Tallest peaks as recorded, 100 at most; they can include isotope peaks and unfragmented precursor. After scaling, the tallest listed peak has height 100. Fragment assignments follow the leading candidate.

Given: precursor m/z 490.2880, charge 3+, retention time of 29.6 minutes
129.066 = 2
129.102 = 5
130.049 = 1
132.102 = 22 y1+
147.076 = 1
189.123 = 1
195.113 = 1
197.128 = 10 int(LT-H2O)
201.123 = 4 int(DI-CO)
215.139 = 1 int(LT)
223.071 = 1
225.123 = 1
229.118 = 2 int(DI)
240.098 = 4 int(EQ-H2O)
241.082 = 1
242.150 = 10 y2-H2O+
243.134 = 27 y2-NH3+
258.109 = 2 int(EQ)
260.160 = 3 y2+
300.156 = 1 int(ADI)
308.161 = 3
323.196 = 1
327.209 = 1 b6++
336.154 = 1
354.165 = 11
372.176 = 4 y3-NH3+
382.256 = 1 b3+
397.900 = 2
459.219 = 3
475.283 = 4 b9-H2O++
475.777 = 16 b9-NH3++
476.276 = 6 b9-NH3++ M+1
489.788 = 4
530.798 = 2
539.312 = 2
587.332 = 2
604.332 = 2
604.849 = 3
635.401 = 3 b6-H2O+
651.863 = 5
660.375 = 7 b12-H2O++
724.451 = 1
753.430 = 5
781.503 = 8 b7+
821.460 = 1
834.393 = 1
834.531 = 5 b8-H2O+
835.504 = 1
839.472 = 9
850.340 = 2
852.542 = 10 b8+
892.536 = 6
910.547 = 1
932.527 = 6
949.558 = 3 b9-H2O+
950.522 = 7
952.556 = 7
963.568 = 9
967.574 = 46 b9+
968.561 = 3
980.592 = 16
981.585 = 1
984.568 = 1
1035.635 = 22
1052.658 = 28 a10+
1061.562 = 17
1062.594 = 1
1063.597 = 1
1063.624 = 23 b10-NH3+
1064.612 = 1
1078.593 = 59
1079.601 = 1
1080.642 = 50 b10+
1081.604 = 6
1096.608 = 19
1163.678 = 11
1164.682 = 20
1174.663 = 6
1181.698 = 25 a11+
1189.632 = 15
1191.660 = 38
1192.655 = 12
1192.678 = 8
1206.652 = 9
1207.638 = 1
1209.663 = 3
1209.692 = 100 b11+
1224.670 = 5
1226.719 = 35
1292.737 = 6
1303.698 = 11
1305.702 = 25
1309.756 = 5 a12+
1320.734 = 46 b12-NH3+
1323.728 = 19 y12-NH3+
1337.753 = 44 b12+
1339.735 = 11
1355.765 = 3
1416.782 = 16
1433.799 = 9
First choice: KPRGLTKADIEQL
Conf.: very high
Chemical formula: C64H113N19O20 | Precursor error: +0.8 ppm | Backbone bonds with an ion: 8 of 12 | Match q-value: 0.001 | Precursor neutral mass: 1467.842 Da | Residues whose order the peaks leave open: K1-R3, G4-T6

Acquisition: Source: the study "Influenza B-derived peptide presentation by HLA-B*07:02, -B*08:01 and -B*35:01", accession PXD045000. The sample is from Homo sapiens. The sample: strain: C1R.B*07:02; material: B-lymphoblastoid cells; genotype: transfected with HLA-B*07:02; treatment: uninfected; extract: HLA class I peptides immunopurified with W6/32 antibody; fraction: pool 6. Keep in mind that nobody digested this sample with a protease before measuring it. Spectrometer: Q Exactive.